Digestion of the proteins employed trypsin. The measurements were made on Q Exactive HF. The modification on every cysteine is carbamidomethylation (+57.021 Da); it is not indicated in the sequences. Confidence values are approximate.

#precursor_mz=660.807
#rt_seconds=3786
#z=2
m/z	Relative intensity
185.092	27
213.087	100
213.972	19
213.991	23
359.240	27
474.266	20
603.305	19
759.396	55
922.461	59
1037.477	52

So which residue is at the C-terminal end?
R, that is, arginine.

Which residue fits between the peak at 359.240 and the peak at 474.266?
It works out to 115.026, which fits aspartate (D) (residue mass 115.027).

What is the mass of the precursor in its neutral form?
1319.599 Da, the result of (m/z minus 1.00728) times 2.

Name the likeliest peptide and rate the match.
ADPDYGVEDLAR, 0.99

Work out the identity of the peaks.
213.087 (internal-DP), 922.461 (y8), 759.396 (y7), 1037.477 (y9), 359.240 (y3), 185.092 (internal-DP-CO), 474.266 (y4), 603.305 (y5)

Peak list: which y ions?
y3, y4, y5, y7, y8 and y9.

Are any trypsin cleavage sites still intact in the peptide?
None were missed.

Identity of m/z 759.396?
Assignment for m/z 759.396: y7, i.e. the last 7 residues (GVEDLAR), charge 1+.